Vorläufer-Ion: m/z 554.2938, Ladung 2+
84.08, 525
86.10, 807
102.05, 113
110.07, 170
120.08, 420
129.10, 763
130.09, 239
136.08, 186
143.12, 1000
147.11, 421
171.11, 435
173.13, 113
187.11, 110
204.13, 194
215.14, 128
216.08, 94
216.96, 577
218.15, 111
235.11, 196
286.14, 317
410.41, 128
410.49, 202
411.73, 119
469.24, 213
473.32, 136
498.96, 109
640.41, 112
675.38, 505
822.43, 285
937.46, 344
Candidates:
1. GLDFSDRIGK [confident, 99%]
Modified residues: none
Chemical formula: C48H78N14O16
Error: +0.9 ppm
Backbone bonds with an ion: 6 of 9
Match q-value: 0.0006
Source protein: Dynactin subunit 2 (Dctn2, Q99KJ8)
Location: 66-75
Measured neutral mass: 1106.573 Da
Order not shown by the fragments: G1-L2, S5-D6, R7-I8
Labelled peaks: 84.08 (imm(K-NH3)); 86.10 (imm(L/I)); 120.08 (imm(F)); 129.10 (y1-H2O); 130.09 (y1-NH3); 143.12 (a2); 147.11 (y1); 171.11 (b2); 187.11 (y2-NH3); 204.13 (y2); 235.11 (int FS); 286.14 (b3); 411.73 (y7++); 469.24 (y8++); 473.32 (y4); 675.38 (y6); 822.43 (y7); 937.46 (y8)

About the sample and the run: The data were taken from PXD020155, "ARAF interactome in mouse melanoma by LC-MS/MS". Sampled organism(s): Mus musculus. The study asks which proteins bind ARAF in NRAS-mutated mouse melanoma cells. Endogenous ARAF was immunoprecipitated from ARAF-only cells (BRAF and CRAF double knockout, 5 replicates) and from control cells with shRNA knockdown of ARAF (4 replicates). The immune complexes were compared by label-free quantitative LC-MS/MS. Experimental condition: strain: NRAS-mutated mouse melanoma cells; material: cultured melanoma cells; medium: HAM F-12 with 10% fetal bovine serum; extract: anti-ARAF immunoprecipitation, on-bead tryptic digest. Proteins were subjected to digestion with trypsin. Acquisition: HCD on Q Exactive HF-X.